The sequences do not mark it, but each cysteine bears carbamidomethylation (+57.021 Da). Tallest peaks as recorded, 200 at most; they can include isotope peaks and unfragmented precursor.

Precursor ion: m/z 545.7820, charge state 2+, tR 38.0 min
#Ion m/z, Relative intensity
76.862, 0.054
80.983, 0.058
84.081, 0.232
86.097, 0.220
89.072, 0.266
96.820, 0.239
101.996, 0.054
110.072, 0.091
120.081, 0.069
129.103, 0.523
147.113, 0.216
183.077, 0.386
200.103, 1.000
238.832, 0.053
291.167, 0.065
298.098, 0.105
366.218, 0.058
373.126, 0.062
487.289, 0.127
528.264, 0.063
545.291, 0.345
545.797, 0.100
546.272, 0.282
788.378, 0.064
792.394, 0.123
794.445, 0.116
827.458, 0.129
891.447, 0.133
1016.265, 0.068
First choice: AQVGTM(ox)PVGSK 99%
Modifications: oxidation on M6
Precursor error: +0.6 ppm
Matched intensity: 53%
From protein: Periplasmic serine endoprotease DegP (degP, P0C0V1)
Position in protein: 352-362
Peak labels: 84.081 is Imm-K-NH3, 129.103 is y1-H2O, 147.113 is y1, 183.077 is b2-NH3, 200.103 is b2, 291.167 is y3, 487.289 is y5, 792.394 is y8, 827.458 is y9-CH4SO

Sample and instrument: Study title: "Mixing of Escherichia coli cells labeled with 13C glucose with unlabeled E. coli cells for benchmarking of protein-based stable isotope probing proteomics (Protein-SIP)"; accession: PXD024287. The analysed material came from Escherichia coli. Sample details: strain: K-12; material: cell pellet; medium: M9 minimal medium with glucose. Protease: trypsin. Fragment spectra were generated by HCD and measured on Q Exactive Plus.